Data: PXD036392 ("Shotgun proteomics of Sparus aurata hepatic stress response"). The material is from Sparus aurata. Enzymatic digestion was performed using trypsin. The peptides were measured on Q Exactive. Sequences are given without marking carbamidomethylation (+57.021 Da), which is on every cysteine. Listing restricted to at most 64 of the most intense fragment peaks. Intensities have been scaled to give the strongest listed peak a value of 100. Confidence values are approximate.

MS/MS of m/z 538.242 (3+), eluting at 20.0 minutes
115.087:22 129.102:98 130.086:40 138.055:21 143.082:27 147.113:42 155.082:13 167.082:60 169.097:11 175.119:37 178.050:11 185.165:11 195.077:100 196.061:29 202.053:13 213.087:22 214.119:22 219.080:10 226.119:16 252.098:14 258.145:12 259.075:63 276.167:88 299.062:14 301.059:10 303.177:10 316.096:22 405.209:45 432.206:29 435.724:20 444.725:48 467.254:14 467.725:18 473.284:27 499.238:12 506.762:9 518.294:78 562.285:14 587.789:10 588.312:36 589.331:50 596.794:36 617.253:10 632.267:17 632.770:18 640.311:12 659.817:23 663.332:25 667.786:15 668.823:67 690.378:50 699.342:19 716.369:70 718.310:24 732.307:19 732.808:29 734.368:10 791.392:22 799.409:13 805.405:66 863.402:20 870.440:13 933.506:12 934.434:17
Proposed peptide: EM[Oxidation]GSSGDKDTALETR [firm]
Modified residues: oxidation on M2 | Chemical formula: C62H105N19O29S | Monoisotopic mass: 1611.7046 Da | Cleavages seen: 11 of 14 | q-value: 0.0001 | Protein match: Bifunctional purine biosynthesis protein ATIC (ATIC, A0A671X2J0) | Location: 166-180 | Taxon: Sparus aurata | Neutral mass: 1611.704 Da
Labelled peaks:
115.087 22 ?
129.102 98 ?
130.086 40 ?
138.055 21 ?
143.082 27 ?
147.113 42 ?
155.082 13 ?
167.082 60 ?
169.097 11 ?
175.119 37 y1
178.050 11 ?
185.165 11 ?
195.077 100 ?
196.061 29 ?
202.053 13 ?
213.087 22 b2-CH4SO
214.119 22 ?
219.080 10 ?
226.119 16 ?
252.098 14 ?
258.145 12 ?
259.075 63 b2-H2O
276.167 88 y2
299.062 14 ?
301.059 10 ?
303.177 10 ?
316.096 22 b3-H2O
405.209 45 y3
432.206 29 ?
435.724 20 ?
444.725 48 ?
467.254 14 y8^2
467.725 18 ?
473.284 27 ?
499.238 12 ?
506.762 9 ?
518.294 78 y4
562.285 14 ?
587.789 10 y11-H2O^2
588.312 36 ?
589.331 50 y5
596.794 36 y11^2
617.253 10 ?
632.267 17 ?
632.770 18 ?
640.311 12 y12^2
659.817 23 y13-H2O^2
663.332 25 ?
667.786 15 ?
668.823 67 y13^2
690.378 50 y6
699.342 19 ?
716.369 70 ?
718.310 24 ?
732.307 19 ?
732.808 29 ?
734.368 10 ?
791.392 22 ?
799.409 13 ?
805.405 66 y7
863.402 20 ?
870.440 13 ?
933.506 12 y8
934.434 17 ?
Probably mixed in: AAAM[Oxidation]QDGLQR (2+), giving b2 143.082, b3 214.119, y2 303.177, y4 473.284, y5 588.312, y6 716.369, y7 863.402